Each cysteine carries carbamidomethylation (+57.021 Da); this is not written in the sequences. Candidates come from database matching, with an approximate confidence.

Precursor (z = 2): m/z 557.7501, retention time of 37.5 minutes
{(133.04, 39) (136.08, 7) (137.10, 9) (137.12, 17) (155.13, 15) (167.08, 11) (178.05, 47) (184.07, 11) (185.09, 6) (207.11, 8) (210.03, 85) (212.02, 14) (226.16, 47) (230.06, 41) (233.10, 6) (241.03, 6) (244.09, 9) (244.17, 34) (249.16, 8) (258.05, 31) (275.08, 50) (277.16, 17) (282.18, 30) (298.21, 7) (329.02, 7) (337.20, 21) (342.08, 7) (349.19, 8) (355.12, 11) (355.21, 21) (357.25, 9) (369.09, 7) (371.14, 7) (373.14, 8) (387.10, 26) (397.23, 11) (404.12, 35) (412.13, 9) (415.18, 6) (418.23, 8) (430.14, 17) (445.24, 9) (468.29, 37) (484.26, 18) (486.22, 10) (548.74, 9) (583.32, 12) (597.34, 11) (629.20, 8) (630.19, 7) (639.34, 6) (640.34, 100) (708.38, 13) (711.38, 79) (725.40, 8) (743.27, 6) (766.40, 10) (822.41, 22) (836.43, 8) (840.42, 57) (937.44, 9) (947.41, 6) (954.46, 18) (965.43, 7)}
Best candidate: CNEAGDIEAK[+8.0142] (almost certain)
Mods: a heavy SILAC label on K10
Formula: C37[13C]6H71N11[15N]2O19S
Matched intensity: 55%
Bonds covered: 9 of 9
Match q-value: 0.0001
Source protein: Protein FRG1 (FRG1, Q14331)
Annotation:
{(133.04, 39) [a1] (136.08, 7) [?] (137.10, 9) [?] (137.12, 17) [y1-H2O] (155.13, 15) [y1] (167.08, 11) [?] (178.05, 47) [?] (184.07, 11) [?] (185.09, 6) [?] (207.11, 8) [?] (210.03, 85) [?] (212.02, 14) [?] (226.16, 47) [y2] (230.06, 41) [?] (233.10, 6) [?] (241.03, 6) [?] (244.09, 9) [NE internal] (244.17, 34) [?] (249.16, 8) [?] (258.05, 31) [b2-NH3] (275.08, 50) [b2] (277.16, 17) [?] (282.18, 30) [?] (298.21, 7) [?] (329.02, 7) [?] (337.20, 21) [y3-H2O] (342.08, 7) [?] (349.19, 8) [?] (355.12, 11) [?] (355.21, 21) [y3] (357.25, 9) [?] (369.09, 7) [?] (371.14, 7) [?] (373.14, 8) [EAGD internal] (387.10, 26) [b3-NH3] (397.23, 11) [?] (404.12, 35) [b3] (412.13, 9) [?] (415.18, 6) [GDIE internal] (418.23, 8) [?] (430.14, 17) [?] (445.24, 9) [?] (468.29, 37) [y4] (484.26, 18) [?] (486.22, 10) [?] (548.74, 9) [p-H2O++] (583.32, 12) [y5] (597.34, 11) [?] (629.20, 8) [b6-H2O] (630.19, 7) [b6-NH3] (639.34, 6) [?] (640.34, 100) [y6] (708.38, 13) [?] (711.38, 79) [y7] (725.40, 8) [?] (743.27, 6) [b7-NH3] (766.40, 10) [?] (822.41, 22) [y8-H2O] (836.43, 8) [?] (840.42, 57) [y8] (937.44, 9) [y9-NH3] (947.41, 6) [?] (954.46, 18) [y9] (965.43, 7) [?]}

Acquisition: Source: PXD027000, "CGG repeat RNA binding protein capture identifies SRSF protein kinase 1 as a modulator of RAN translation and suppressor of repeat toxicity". This one is from Homo sapiens. Proteolysis was carried out with trypsin. The spectra come from Orbitrap Fusion, and fragmentation was by HCD.